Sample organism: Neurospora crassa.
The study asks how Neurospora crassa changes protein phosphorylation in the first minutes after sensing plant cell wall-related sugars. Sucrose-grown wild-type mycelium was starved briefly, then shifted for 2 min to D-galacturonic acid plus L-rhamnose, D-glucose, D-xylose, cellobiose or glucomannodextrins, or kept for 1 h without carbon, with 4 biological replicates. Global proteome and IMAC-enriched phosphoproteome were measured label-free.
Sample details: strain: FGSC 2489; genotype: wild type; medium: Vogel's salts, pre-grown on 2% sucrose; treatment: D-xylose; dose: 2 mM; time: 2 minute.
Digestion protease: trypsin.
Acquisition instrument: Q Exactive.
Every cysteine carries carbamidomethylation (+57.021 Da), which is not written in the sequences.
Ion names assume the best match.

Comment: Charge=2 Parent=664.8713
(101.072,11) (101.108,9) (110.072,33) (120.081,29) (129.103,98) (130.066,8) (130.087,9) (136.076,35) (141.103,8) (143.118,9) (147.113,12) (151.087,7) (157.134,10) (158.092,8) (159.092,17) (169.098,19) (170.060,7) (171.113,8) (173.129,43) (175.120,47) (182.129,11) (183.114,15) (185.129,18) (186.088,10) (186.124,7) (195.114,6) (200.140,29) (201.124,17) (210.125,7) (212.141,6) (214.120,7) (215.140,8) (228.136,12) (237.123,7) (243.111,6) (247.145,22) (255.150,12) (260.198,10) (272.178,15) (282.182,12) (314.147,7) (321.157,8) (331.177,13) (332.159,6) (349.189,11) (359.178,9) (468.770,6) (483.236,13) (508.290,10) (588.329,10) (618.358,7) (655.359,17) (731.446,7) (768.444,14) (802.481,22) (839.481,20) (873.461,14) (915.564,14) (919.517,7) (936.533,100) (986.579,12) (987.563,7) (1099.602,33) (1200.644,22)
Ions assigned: 175.120 -> y1 | 508.290 -> y4 | 655.359 -> y5 | 768.444 -> y6 | 839.481 -> y7 | 936.533 -> y8 | 468.770 -> y8++ | 1099.602 -> y9 | 1200.644 -> y10 | 158.092 -> y1-NH3 | 321.157 -> y2-NH3 | 212.141 -> b2-H2O | 101.108 -> a1 | 282.182 -> internal-PAL | 332.159 -> internal-YPA | 120.081 -> imm F | 136.076 -> imm Y
Best candidate: KTYPALFGLYR
Match probability: 99%
Modifications: none
Calculated monoisotopic mass: 1327.7289 Da
Mass error: -0.6 ppm
Bond coverage: 8 of 10
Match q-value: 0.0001
Protein match: Glucose-6-phosphate 1-dehydrogenase (NCU09111, Q7RV86)
Position in protein: 31-41
Stretches of unproven order: G8-Y10